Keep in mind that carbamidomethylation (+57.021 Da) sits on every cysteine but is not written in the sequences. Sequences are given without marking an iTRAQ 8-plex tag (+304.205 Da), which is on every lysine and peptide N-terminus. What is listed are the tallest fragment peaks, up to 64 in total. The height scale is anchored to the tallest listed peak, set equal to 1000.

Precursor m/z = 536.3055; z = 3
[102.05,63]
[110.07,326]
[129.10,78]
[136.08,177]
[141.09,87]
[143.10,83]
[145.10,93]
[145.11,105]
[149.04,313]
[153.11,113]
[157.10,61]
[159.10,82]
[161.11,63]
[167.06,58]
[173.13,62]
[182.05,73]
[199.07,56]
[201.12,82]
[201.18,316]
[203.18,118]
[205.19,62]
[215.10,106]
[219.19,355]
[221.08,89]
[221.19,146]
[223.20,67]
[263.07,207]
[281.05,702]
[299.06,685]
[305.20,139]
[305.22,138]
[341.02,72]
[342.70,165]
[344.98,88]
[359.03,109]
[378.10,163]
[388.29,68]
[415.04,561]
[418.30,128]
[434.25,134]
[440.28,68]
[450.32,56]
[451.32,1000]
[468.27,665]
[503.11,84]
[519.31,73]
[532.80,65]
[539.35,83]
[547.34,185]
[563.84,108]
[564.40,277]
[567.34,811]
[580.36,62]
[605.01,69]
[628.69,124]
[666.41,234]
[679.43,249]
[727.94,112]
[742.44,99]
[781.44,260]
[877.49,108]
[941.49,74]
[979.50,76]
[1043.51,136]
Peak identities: 451.32 y1 +K; 564.40 y2 +L; 679.43 y3 +D; 941.49 y5 +DM[Oxidation]; 468.27 b1 +Y; 567.34 b2 +V; 666.41 b3 +V; 781.44 b4 +D; 1043.51 b6 +M[Oxidation]D; 877.49 y5-64; 979.50 b6-64; 440.28 a1; 539.35 a2; 378.10 int. DM[Oxidation]D; 136.08 Imm-Y; 305.22 whole tag
First choice: YVVDM[Oxidation]DLK
Confidence: 99%
Modifications: oxidation on M5 | Molecular formula: C58[13C]14H119N15[15N]2O21S | Matched intensity: 39% | Cleavages seen: 7 of 7

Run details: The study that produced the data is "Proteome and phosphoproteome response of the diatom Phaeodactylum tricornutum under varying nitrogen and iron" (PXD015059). The sample derives from Phaeodactylum tricornutum. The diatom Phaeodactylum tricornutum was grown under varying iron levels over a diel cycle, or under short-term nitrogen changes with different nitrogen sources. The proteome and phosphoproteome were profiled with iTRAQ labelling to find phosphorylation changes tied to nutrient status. Recorded for this sample: material: cells; fraction: fraction 2. For these measurements the instrument was LTQ Orbitrap Velos.